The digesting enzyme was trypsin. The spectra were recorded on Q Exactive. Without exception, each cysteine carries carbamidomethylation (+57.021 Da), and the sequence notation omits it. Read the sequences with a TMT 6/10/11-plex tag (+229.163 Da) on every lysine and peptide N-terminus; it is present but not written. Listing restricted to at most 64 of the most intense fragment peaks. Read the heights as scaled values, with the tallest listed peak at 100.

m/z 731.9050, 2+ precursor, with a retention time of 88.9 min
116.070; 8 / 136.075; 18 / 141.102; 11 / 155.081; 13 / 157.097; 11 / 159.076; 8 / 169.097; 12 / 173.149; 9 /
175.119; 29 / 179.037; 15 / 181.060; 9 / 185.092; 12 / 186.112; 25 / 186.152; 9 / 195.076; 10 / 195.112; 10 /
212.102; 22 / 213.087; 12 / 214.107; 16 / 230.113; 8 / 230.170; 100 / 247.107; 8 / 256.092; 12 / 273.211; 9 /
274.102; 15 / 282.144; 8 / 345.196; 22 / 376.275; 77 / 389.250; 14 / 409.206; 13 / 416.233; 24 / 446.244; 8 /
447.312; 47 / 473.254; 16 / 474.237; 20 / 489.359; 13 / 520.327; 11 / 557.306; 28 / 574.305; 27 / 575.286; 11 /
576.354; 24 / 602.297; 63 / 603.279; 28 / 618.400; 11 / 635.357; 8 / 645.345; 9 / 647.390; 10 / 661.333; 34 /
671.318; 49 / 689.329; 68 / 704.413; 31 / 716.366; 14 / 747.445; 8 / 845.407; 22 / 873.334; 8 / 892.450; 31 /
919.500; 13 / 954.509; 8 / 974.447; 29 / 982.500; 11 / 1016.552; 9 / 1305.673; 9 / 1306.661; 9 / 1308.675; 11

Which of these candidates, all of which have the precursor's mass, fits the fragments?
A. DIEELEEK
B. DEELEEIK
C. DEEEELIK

DEELEEIK, choice B.

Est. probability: 0.99
Explained peaks: 230.170 [whole tag] | 376.275 [y1+] | 974.447 [b6+] | 603.279 [b3+] | 345.196 [b1+] | 845.407 [b5+] | 474.237 [b2+] | 716.366 [b4+] | 489.359 [y2+] | 575.286 [a3+] | 618.400 [y3+] | 446.244 [a2+] | 747.445 [y4+]